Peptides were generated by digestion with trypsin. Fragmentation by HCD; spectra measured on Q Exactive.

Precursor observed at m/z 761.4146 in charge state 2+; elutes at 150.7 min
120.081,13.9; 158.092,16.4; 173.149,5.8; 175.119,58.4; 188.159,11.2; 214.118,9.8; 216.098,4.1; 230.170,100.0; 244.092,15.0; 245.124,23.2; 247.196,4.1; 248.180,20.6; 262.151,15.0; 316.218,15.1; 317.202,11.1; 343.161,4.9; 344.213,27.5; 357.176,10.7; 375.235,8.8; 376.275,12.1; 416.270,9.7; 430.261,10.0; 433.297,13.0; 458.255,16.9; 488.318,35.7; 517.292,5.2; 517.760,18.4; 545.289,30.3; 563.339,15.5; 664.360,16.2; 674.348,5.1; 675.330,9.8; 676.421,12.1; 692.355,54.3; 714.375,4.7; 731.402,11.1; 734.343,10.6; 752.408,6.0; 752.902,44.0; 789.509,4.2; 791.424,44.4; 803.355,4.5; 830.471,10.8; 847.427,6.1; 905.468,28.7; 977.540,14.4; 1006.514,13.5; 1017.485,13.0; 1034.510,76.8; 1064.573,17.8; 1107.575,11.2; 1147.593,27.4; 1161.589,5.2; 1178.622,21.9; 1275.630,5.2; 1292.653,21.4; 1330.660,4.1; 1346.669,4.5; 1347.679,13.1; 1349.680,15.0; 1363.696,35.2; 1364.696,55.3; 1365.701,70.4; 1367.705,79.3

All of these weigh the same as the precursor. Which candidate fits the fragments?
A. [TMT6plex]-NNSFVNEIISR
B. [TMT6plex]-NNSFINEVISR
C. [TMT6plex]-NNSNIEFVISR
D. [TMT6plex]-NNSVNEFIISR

Which one? A, [TMT6plex]-NNSFVNEIISR. Ion types: b and y; matched: 17 for A, 12 for B, 10 for C and 12 for D.

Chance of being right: 99%
Assigned peaks: imm. F at 120.081 | y1-NH3 at 158.092 | y1 at 175.119 | int(VN) at 214.118 | int(NE-CO) at 216.098 | whole tag at 230.170 | int(NE) at 244.092 | y2-NH3 at 245.124 | y2 at 262.151 | a1 at 316.218 | int(VNE) at 343.161 | b1 at 344.213 | int(NEI) at 357.176 | y3 at 375.235 | a2 at 430.261 | b2 at 458.255 | y4 at 488.318 | a3 at 517.292 | b3 at 545.289 | a4 at 664.360 | b4-H2O at 674.348 | b4-NH3 at 675.330 | b4 at 692.355 | y6-NH3 at 714.375 | y6 at 731.402 | parent-H2O^2+ at 752.408 | parent-NH3^2+ at 752.902 | b5 at 791.424 | y7 at 830.471 | b6 at 905.468 | y8 at 977.540 | a7 at 1006.514 | b7-NH3 at 1017.485 | b7 at 1034.510 | y9 at 1064.573 | b8 at 1147.593 | y10-NH3 at 1161.589 | y10 at 1178.622